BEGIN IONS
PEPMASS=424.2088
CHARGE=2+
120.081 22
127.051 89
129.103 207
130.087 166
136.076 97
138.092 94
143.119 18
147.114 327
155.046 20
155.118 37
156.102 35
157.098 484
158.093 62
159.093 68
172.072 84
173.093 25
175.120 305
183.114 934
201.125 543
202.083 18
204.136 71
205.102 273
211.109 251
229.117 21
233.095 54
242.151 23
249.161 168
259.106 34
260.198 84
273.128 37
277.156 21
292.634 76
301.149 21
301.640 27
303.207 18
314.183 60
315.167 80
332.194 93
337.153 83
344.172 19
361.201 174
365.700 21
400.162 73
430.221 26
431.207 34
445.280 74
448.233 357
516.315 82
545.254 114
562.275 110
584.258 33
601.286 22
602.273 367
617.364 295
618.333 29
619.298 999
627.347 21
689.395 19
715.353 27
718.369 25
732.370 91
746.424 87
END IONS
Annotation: internal-VG-CO (129.103), internal-VG (157.098), y1-NH3 (158.093), Imm-W (159.093), internal-GN (172.072), y1 (175.120), a2 (201.125), internal-NS (202.083), b2-H2O (211.109), b2 (229.117), internal-GNS (259.106), y4-NH3(2+) (273.128), y5-H2O(2+) (301.149), y5-NH3(2+) (301.640), y2-NH3 (344.172), y2 (361.201), y3-H2O (430.221), y3-NH3 (431.207), y3 (448.233), y4-NH3 (545.254), y4 (562.275), y5-H2O (601.286), y5-NH3 (602.273), y5 (619.298), y6 (718.369)
Sequence: EVGNSWR, near certain
Calculated monoisotopic mass: 846.3984 Da
Cleavages seen: 6 of 6
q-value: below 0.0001
Order not fixed by the main ion series: none

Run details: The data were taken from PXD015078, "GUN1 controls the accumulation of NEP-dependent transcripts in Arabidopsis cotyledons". The biological material was derived from Arabidopsis thaliana. Conditions of this sample: strain: Col-0; genotype: wild type; material: seedlings (cotyledons); treatment: lincomycin; time: 6 days after sowing; extract: soluble protein fraction. Enzymatic digestion was performed using trypsin. Which instrument? Q Exactive.